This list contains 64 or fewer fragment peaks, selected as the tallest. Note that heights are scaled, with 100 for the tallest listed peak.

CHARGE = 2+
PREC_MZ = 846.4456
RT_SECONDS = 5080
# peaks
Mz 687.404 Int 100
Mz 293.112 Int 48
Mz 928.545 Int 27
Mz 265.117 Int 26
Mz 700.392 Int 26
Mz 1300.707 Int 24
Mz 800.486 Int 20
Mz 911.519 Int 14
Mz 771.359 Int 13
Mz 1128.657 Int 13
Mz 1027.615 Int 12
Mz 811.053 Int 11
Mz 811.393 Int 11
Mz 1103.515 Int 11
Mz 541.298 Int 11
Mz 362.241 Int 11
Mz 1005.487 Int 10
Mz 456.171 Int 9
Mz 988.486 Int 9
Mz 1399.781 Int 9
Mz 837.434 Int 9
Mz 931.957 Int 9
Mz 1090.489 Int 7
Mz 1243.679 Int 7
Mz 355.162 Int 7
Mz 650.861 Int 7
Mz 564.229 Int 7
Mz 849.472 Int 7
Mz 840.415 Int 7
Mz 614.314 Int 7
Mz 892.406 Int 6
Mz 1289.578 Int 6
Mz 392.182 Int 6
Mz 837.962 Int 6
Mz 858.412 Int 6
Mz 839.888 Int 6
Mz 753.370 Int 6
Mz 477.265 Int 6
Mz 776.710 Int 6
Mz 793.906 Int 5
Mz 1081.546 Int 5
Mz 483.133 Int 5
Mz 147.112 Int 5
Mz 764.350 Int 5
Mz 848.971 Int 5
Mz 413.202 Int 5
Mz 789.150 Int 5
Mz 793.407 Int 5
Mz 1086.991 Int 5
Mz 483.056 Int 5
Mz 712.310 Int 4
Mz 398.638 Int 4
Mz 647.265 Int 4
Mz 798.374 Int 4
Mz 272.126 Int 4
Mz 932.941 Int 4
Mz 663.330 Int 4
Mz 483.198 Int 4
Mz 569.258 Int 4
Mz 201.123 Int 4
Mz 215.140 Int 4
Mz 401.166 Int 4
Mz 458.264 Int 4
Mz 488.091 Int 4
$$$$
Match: YEVGDTVQIPLDSKK (near certain, 99%)
Calculated monoisotopic mass: 1690.8778 Da; Share of listed intensity explained: 66%; Bonds covered: 11 of 14; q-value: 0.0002; Order not fixed by the main ion series: Y1-E2, P10-L11, S13-K14
Peak labels:
m/z 147.112: y1
m/z 201.123: int TV
m/z 265.117: a2
m/z 272.126: int VGD
m/z 293.112: b2
m/z 362.241: y3
m/z 392.182: b3
m/z 401.166: int EVGD
m/z 413.202: int PLDS
m/z 477.265: y4
m/z 541.298: int PLDSK
m/z 564.229: b5
m/z 647.265: b6-H2O
m/z 650.861: y12 2+
m/z 687.404: y6
m/z 700.392: y13 2+
m/z 764.350: b7
m/z 800.486: y7
m/z 837.434: precursor-H2O 2+
m/z 892.406: b8
m/z 911.519: y8-NH3
m/z 928.545: y8
m/z 1005.487: b9
m/z 1027.615: y9
m/z 1128.657: y10
m/z 1243.679: y11
m/z 1300.707: y12
m/z 1399.781: y13

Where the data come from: Conditions of this sample: material: cell lysate; treatment: vehicle (DMSO); time: 4 h. Digested with trypsin. Spectra were acquired on Orbitrap Fusion.